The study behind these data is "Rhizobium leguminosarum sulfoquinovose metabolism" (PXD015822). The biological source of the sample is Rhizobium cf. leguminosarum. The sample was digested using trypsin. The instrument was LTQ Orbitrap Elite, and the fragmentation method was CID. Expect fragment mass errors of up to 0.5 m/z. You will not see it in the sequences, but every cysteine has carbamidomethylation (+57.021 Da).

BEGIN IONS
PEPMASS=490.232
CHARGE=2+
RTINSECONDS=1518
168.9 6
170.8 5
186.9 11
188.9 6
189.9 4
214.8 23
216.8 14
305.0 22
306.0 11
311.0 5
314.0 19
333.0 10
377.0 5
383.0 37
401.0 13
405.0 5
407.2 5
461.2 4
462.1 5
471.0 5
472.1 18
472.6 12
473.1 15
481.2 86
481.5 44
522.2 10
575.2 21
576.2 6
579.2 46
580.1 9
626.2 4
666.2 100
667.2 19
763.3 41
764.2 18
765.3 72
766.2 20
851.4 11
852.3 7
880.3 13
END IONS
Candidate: VDVSGDMTR
Probability: 0.90
Could also be: none found
Share of listed intensity explained: 57%; Backbone bonds with an ion: 6 of 8; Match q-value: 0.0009; Measured neutral mass: 978.449 Da; Stretches of unproven order: M7-R9
Matched peaks: 407.2 is y3 +MTR | 522.2 is y4 +D | 579.2 is y5 +G | 666.2 is y6 +S | 765.3 is y7 +V | 880.3 is y8 +D | 314.0 is b3 +VDV | 401.0 is b4 +S | 383.0 is y7++ or b4-H2O | 481.2 is precursor-H2O++ | 580.1 is y5 isotope | 667.2 is y6 isotope | 766.2 is y7 isotope